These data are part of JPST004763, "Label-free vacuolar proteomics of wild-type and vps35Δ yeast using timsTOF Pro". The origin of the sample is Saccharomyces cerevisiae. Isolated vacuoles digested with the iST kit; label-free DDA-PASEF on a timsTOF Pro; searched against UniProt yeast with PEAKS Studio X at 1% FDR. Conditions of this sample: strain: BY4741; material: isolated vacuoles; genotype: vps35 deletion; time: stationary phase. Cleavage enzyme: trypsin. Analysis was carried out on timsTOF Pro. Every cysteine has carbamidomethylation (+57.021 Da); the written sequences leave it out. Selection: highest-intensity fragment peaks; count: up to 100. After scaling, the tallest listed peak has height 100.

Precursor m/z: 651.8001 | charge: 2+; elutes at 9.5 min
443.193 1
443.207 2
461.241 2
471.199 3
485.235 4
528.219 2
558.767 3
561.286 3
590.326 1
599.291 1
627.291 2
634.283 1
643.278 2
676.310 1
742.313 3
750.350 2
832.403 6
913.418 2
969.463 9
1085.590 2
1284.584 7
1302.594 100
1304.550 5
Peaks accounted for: {"y5": 561.286, "y6 +D": 676.310, "y8 +GV": 832.403, "y9 +H": 969.463, "y9^2+": 485.235, "y10^2+ +F": 558.767, "b4": 471.199, "b5 +G": 528.219, "b6 +V": 627.291, "b7 +D": 742.313, "y4-NH3": 443.207, "a6": 599.291, "prec": 1302.594}
Top candidate: GEFHGVDTPTDK
Probability: 0.99
Competing matches: n/a
Modified residues: none
Formula: C56H83N15O21
Calculated monoisotopic mass: 1301.5888 Da
Share of listed intensity explained: 85%
Bond coverage: 6 of 11
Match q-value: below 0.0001
Precursor neutral mass: 1301.586 Da
Residues whose order the peaks leave open: G1-E2, T8-K12